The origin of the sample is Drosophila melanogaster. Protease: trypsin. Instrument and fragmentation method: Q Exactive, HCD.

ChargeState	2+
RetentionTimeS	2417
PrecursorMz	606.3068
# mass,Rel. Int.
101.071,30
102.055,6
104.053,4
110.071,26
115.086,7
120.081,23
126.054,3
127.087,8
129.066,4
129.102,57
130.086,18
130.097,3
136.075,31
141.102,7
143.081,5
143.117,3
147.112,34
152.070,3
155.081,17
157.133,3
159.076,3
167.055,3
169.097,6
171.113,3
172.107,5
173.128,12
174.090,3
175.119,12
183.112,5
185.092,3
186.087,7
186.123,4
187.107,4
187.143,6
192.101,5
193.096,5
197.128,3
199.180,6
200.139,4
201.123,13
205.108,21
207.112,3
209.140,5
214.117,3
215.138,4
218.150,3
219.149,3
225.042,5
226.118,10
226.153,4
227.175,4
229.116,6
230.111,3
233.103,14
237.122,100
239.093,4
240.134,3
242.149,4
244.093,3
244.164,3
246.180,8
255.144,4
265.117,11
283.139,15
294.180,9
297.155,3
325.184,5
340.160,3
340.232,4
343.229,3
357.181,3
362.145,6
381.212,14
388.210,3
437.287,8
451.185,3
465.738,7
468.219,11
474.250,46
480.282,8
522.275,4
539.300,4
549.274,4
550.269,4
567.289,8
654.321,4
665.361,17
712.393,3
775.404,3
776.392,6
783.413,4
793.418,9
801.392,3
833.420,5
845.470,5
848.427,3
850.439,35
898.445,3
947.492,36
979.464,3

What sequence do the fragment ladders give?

The precursor ion (m/z 606.3068, charge 2+) has a neutral mass of 1210.599 Da.

Stepping through the y ions from the C-terminus, beginning from water plus a proton (19.018):
y1 147.112: +128.094 = K
y2 294.180: +147.068 = F
y3 381.212: +87.032 = S
y4 480.282: +99.070 = V
y6 665.361: +185.079 = perhaps A + N, or G + Q (order unknown)
y7 793.418: +128.057 = Q
y8 850.439: +57.021 = G
y9 947.492: +97.053 = P
From the last y ion up to MH+: 264.11 = perhaps T + Y (order unknown)

Putting the steps together: [264.11 Da]PGQ[185.079 Da]VSFK. This is not a full sequence.

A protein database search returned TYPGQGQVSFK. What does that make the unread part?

264.11 Da is TY, whose residues add up to 264.111.
185.079 Da is GQ, whose residues add up to 185.080.
Whole peptide: calculated 1210.598 Da, measured 1210.599.

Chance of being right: 99%
Annotated peaks:
147.112	y1
294.180	y2
381.212	y3
480.282	y4
665.361	y6
793.418	y7
850.439	y8
947.492	y9
474.250	y9^2
265.117	b2
129.102	y1-H2O
130.086	y1-NH3
775.404	y7-H2O
776.392	y7-NH3
388.210	y7-H2O^2
833.420	y8-NH3
465.738	y9-NH3^2
237.122	a2
127.087	int(PG-CO)
155.081	int(PG)
169.097	int(VS-H2O)
186.087	int(GQ)
187.107	int(VS)
283.139	int(PGQ)
340.160	int(PGQG)
468.219	int(PGQGQ)
567.289	int(PGQGQV)
101.071	immonium Q
120.081	immonium F
136.075	immonium Y